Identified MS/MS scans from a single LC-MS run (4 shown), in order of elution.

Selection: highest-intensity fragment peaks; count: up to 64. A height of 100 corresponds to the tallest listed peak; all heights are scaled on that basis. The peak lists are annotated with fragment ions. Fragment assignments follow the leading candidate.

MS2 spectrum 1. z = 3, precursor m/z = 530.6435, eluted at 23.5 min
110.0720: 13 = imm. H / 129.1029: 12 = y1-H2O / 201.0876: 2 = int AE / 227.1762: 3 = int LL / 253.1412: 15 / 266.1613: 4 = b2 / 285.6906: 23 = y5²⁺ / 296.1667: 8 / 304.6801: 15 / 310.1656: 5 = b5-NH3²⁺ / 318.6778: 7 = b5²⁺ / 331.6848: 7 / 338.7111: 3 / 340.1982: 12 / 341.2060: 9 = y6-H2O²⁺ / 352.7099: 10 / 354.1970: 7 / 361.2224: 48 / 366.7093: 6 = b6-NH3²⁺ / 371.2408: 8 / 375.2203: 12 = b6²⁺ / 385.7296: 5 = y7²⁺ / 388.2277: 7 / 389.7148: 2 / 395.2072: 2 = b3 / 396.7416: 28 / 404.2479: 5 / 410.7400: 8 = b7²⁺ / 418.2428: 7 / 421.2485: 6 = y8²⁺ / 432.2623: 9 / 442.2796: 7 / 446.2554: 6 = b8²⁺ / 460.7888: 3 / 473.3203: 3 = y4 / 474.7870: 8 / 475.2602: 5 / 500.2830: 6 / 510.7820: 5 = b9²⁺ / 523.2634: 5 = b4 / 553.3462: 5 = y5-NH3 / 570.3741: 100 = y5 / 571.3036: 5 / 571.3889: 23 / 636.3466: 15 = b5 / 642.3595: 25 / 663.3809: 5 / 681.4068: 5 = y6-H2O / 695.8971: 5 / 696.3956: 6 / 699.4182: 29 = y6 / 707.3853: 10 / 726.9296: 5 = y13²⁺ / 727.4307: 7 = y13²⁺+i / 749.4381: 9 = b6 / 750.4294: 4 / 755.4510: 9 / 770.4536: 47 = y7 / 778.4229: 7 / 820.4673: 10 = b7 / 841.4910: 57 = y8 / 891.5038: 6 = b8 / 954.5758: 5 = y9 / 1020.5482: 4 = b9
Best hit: HKEQLLAAEPVRAK (confident)
Mods: none | From protein: UBX domain-containing protein 6 (UBXN6, Q9BZV1) | Species: Homo sapiens

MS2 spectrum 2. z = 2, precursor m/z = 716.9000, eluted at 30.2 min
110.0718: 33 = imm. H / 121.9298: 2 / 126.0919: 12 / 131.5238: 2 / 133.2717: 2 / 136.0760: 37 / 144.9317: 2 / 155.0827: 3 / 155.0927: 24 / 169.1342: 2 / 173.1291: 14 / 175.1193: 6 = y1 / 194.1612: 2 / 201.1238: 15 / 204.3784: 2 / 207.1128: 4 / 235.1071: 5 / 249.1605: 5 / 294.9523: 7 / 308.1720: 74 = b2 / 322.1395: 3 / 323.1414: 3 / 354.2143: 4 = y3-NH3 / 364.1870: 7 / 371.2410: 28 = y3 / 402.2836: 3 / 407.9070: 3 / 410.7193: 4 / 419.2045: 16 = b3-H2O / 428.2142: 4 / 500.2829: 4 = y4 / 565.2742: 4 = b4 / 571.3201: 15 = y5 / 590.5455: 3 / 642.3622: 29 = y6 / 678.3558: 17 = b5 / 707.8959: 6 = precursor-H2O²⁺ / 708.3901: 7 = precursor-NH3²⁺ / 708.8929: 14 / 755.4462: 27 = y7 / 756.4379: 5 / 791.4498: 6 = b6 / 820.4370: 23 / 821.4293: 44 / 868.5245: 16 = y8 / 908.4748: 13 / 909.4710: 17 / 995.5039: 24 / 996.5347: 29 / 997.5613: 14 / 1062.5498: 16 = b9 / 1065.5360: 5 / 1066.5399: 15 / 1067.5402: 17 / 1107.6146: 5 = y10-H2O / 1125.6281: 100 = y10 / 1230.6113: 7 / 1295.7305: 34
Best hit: (ac)-HKEQLLAAEPVR (fairly confident); or HK(ac)EQLLAAEPVR (doubtful)
The site of the modification is ambiguous.
Mods: acetylation on the N-terminus | From protein: UBX domain-containing protein 6 (UBXN6, Q9BZV1) | Species: Homo sapiens

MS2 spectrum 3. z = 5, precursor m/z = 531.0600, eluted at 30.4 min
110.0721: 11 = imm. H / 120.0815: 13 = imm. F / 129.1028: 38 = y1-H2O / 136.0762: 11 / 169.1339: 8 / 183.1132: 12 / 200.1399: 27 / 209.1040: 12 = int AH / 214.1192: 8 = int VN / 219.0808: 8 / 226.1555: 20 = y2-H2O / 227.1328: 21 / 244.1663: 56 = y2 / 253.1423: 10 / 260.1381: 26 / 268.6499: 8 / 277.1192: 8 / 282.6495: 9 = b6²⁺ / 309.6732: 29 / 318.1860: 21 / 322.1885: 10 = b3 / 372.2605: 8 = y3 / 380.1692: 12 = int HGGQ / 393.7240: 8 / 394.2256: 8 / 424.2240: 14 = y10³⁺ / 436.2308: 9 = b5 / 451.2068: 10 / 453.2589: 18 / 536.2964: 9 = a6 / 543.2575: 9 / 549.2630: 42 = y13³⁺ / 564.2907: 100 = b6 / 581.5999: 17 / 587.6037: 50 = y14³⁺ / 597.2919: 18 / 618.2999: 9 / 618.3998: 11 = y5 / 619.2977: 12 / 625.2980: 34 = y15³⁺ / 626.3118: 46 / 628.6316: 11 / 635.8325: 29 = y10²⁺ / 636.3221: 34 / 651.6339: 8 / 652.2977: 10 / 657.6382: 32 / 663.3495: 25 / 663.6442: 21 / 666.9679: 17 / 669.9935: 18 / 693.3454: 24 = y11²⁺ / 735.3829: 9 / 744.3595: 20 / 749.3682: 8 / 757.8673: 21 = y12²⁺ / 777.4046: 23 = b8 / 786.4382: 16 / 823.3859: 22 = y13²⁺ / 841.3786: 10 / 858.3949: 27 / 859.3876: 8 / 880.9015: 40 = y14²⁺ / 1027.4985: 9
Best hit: LAHGGQVNLDMEDHRDEDFVKPK selected as M+1 (fairly confident)
Mods: none | From protein: NSFL1 cofactor p47 (NSFL1C, Q9UNZ2) | Species: Homo sapiens

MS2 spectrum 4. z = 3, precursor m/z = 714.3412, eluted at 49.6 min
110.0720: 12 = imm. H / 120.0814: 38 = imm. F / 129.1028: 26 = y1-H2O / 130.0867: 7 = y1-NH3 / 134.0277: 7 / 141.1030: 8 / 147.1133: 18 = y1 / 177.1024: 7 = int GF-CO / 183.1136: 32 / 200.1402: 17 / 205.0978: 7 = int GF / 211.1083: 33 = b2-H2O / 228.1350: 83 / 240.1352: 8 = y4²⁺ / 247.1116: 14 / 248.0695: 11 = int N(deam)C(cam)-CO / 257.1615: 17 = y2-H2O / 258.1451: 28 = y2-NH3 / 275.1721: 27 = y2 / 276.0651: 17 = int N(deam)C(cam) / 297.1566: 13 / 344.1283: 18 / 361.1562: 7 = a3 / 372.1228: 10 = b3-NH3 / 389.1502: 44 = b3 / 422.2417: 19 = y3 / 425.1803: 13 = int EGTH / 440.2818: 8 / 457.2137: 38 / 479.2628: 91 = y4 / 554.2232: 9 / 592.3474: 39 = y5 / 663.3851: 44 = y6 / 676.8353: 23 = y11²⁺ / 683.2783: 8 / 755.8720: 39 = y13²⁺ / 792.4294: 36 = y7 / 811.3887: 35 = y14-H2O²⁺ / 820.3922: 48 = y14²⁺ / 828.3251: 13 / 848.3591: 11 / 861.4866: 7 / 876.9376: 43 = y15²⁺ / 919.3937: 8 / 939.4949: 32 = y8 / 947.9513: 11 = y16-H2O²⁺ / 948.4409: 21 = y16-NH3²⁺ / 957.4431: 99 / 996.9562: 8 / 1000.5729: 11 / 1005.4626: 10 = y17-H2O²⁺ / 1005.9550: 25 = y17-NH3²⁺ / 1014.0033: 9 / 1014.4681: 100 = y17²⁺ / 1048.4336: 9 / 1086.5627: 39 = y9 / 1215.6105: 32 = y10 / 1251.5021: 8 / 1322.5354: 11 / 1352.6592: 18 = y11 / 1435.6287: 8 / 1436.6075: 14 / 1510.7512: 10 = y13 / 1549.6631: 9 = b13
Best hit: IN(deam)C(cam)LEGTHEFFEAIGFQK (fairly confident)
Mods: deamidation on N2 and carbamidomethylation on C3 | From protein: UBX domain-containing protein 6 (UBXN6, Q9BZV1) | Species: Homo sapiens

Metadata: The sample comes from Homo sapiens. The sample was digested using trypsin. Fragmentation: HCD.